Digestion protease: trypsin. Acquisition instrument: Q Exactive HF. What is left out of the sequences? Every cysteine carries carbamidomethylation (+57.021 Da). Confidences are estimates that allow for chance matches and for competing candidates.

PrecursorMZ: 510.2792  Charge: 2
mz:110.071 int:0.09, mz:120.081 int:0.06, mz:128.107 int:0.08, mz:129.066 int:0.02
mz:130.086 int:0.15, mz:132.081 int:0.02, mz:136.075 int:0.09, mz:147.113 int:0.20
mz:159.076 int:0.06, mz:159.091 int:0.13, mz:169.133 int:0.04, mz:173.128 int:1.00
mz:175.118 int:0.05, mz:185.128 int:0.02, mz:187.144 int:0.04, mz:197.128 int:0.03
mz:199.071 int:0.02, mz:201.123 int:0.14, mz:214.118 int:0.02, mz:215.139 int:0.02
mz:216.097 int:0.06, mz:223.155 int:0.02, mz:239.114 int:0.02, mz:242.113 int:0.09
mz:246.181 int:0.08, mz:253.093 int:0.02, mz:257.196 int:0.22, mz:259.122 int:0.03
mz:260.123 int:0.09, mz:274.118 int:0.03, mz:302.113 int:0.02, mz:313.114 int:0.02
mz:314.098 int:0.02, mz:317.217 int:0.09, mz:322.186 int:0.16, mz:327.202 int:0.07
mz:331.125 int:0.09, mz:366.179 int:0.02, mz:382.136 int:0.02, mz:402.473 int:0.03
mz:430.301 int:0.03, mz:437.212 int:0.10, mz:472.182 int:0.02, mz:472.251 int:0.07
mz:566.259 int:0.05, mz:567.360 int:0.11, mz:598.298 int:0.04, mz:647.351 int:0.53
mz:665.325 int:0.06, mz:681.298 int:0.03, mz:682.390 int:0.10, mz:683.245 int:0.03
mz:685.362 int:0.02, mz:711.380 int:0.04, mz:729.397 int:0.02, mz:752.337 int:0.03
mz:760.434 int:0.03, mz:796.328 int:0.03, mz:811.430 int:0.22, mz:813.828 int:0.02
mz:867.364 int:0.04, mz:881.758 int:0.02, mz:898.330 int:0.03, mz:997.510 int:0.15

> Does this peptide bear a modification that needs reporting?
No.

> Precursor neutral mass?
1018.544 Da, found by subtracting 1.00728 from the m/z and multiplying the difference by 2.

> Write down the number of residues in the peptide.
Its length is 9 residues.

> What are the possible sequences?
TGTIPIDFR, probability 0.99

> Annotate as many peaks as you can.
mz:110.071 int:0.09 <?>, mz:120.081 int:0.06 <imm(F)>, mz:128.107 int:0.08 <?>, mz:129.066 int:0.02 <?>
mz:130.086 int:0.15 <?>, mz:132.081 int:0.02 <?>, mz:136.075 int:0.09 <?>, mz:147.113 int:0.20 <?>
mz:159.076 int:0.06 <b2+>, mz:159.091 int:0.13 <?>, mz:169.133 int:0.04 <?>, mz:173.128 int:1.00 <?>
mz:175.118 int:0.05 <y1+>, mz:185.128 int:0.02 <?>, mz:187.144 int:0.04 <?>, mz:197.128 int:0.03 <?>
mz:199.071 int:0.02 <?>, mz:201.123 int:0.14 <?>, mz:214.118 int:0.02 <?>, mz:215.139 int:0.02 <?>
mz:216.097 int:0.06 <?>, mz:223.155 int:0.02 <?>, mz:239.114 int:0.02 <?>, mz:242.113 int:0.09 <b3-H2O+>
mz:246.181 int:0.08 <?>, mz:253.093 int:0.02 <?>, mz:257.196 int:0.22 <?>, mz:259.122 int:0.03 <?>
mz:260.123 int:0.09 <b3+>, mz:274.118 int:0.03 <?>, mz:302.113 int:0.02 <?>, mz:313.114 int:0.02 <?>
mz:314.098 int:0.02 <?>, mz:317.217 int:0.09 <?>, mz:322.186 int:0.16 <y2+>, mz:327.202 int:0.07 <?>
mz:331.125 int:0.09 <?>, mz:366.179 int:0.02 <?>, mz:382.136 int:0.02 <?>, mz:402.473 int:0.03 <?>
mz:430.301 int:0.03 <?>, mz:437.212 int:0.10 <y3+>, mz:472.182 int:0.02 <?>, mz:472.251 int:0.07 <?>
mz:566.259 int:0.05 <?>, mz:567.360 int:0.11 <?>, mz:598.298 int:0.04 <?>, mz:647.351 int:0.53 <y5+>
mz:665.325 int:0.06 <?>, mz:681.298 int:0.03 <?>, mz:682.390 int:0.10 <?>, mz:683.245 int:0.03 <?>
mz:685.362 int:0.02 <?>, mz:711.380 int:0.04 <?>, mz:729.397 int:0.02 <?>, mz:752.337 int:0.03 <?>
mz:760.434 int:0.03 <y6+>, mz:796.328 int:0.03 <?>, mz:811.430 int:0.22 <?>, mz:813.828 int:0.02 <?>
mz:867.364 int:0.04 <?>, mz:881.758 int:0.02 <?>, mz:898.330 int:0.03 <?>, mz:997.510 int:0.15 <?>
Apparently also in the isolation window: SLTNDWEDHLAVK (3+, m/z 509.92): y1+ (147.11) | b2+ (201.12) | y2+ (246.18) | y3+ (317.22) | y4+ (430.30) | y5+ (567.36) | y6+ (682.39) | y7+ (811.43) | y8+ (997.51)